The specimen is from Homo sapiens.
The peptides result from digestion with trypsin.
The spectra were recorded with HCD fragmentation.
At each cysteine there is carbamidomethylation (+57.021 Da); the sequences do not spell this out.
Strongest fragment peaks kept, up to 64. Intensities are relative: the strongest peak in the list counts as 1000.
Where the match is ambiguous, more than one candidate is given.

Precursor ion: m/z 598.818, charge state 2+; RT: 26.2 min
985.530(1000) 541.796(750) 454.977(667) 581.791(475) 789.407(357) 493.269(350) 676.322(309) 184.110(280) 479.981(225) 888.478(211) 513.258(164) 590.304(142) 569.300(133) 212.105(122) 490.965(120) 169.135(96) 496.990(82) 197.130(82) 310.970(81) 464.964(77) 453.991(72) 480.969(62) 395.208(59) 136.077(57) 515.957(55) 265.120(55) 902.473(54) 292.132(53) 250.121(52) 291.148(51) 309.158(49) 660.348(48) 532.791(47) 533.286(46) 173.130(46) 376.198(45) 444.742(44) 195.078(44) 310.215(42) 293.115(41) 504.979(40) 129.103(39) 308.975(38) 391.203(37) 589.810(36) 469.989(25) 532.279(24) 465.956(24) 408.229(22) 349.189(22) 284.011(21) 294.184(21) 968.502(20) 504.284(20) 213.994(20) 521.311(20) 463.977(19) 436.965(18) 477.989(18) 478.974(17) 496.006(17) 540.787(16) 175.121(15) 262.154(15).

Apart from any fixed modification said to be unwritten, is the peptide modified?
Nope.

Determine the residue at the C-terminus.
Arginine (R).

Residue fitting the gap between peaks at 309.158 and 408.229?
Subtraction gives 99.071, which matches the residue mass of valine (V) (99.068).

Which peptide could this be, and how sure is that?
NPPVLYHNSR
Probability correct: 99%

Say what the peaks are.
imm. Y: 136.08
int PV-CO: 169.14
y1: 175.12
a2: 184.11
b2-NH3: 195.08
int PV: 197.13
b2: 212.11
y2: 262.15
b3-H2O: 291.15
b3-NH3: 292.13
int PPV: 294.18
b3: 309.16
int PVL: 310.22
y3: 376.20
b4-NH3: 391.20
y6²⁺: 395.21
b4: 408.23
y7²⁺: 444.74
y8²⁺: 493.27
b5-NH3: 504.28
y4: 513.26
b5: 521.31
y9-H2O²⁺: 532.79
y9-NH3²⁺: 533.29
y9²⁺: 541.80
p-H2O²⁺: 589.81
p-NH3²⁺: 590.30
y5: 676.32
y6: 789.41
y7: 888.48
y8-NH3: 968.50
y8: 985.53

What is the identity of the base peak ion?
m/z: 985.530 | Ion: y8 | Description: the last 8 residues (PVLYHNSR), charge 1+